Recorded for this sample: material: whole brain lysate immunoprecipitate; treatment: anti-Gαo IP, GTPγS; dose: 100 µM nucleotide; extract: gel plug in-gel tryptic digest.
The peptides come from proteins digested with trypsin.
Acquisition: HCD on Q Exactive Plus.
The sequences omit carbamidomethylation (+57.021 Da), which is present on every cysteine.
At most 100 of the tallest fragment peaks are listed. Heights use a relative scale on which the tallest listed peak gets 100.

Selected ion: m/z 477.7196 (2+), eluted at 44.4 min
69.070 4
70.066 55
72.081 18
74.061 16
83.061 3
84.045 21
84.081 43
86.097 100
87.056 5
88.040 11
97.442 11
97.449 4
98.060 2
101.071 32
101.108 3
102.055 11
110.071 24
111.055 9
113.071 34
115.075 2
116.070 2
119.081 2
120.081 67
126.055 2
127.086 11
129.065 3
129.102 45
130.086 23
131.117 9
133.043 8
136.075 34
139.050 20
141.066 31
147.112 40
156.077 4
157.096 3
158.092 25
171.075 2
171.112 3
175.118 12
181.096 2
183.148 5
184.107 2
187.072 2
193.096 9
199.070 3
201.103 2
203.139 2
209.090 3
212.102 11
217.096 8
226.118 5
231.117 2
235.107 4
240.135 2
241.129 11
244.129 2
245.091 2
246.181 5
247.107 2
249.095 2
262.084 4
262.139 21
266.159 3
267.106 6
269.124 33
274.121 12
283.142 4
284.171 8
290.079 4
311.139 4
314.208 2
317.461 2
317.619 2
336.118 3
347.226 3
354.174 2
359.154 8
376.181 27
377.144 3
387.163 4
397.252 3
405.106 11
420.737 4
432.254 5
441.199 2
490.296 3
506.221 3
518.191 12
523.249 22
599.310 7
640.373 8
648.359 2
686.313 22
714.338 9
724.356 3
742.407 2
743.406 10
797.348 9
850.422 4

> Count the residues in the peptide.
Its length is 8 residues.

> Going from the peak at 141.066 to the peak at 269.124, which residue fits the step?
The separation is 128.058, consistent with glutamine (Q) at residue mass 128.059.

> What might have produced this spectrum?
- [Delta:H(2)C(2)]-GGQYFNDK [very likely, 85%]

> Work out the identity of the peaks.
120.081 immonium F, 129.102 y1-H2O, 84.081 immonium K-NH3, 147.112 y1, 113.071 a2, 136.075 immonium Y, 269.124 b3, 101.071 immonium Q, 141.066 b2, 376.181 y3, 130.086 y1-NH3, 686.313 y5, 523.249 y4, 262.139 y2, 84.045 b1, 241.129 a3, 88.040 immonium D, 797.348 y6-NH3, 359.154 y3-NH3, 87.056 immonium N, 506.221 y4-NH3, 377.144 internal FND, 101.108 immonium K, 244.129 y2-H2O